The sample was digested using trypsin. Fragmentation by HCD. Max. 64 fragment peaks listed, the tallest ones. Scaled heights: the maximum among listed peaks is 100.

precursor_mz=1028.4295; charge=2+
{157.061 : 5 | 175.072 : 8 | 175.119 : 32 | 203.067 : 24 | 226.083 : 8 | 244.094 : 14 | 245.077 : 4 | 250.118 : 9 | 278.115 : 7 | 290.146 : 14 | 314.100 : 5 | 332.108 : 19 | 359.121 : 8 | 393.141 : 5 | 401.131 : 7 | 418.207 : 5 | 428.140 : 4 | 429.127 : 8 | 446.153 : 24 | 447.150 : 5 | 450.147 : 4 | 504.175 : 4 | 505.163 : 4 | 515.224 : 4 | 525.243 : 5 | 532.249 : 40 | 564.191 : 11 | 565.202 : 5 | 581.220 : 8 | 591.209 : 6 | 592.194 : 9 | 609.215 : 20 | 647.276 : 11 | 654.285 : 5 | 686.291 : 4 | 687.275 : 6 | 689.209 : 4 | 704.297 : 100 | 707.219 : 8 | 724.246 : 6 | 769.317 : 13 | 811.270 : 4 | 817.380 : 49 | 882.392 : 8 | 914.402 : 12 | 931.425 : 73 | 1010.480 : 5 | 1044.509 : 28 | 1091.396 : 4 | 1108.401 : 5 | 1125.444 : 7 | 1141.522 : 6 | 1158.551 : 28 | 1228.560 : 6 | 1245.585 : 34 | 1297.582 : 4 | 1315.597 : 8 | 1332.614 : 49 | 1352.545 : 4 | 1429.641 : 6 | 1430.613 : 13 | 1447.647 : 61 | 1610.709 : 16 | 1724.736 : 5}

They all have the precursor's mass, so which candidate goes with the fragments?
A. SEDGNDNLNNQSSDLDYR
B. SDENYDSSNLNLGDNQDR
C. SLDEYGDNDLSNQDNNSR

B fits best. The number of matched b and y ions is 3 for A, 22 for B and 1 for C.

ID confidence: 99%
Marked peaks:
- a2, 175.072
- y1, 175.119
- b2, 203.067
- internal-EN-H2O, 226.083
- internal-EN, 244.094
- internal-DE, 245.077
- internal-NY-CO, 250.118
- internal-NY, 278.115
- y2, 290.146
- b3-H2O, 314.100
- b3, 332.108
- internal-DEN, 359.121
- internal-NYD, 393.141
- y3, 418.207
- b4-H2O, 428.140
- b4-NH3, 429.127
- b4, 446.153
- y4-NH3, 515.224
- y4, 532.249
- a5, 581.220
- b5-H2O, 591.209
- b5-NH3, 592.194
- b5, 609.215
- y5, 647.276
- y6-H2O, 686.291
- y6-NH3, 687.275
- y6, 704.297
- b6-NH3, 707.219
- b6, 724.246
- b7, 811.270
- y7, 817.380
- y8-NH3, 914.402
- y8, 931.425
- y9, 1044.509
- b10-NH3, 1108.401
- b10, 1125.444
- y10-NH3, 1141.522
- y10, 1158.551
- y11-NH3, 1228.560
- y11, 1245.585
- y12-NH3, 1315.597
- y12, 1332.614
- y13-H2O, 1429.641
- y13-NH3, 1430.613
- y13, 1447.647
- y14, 1610.709
- y15, 1724.736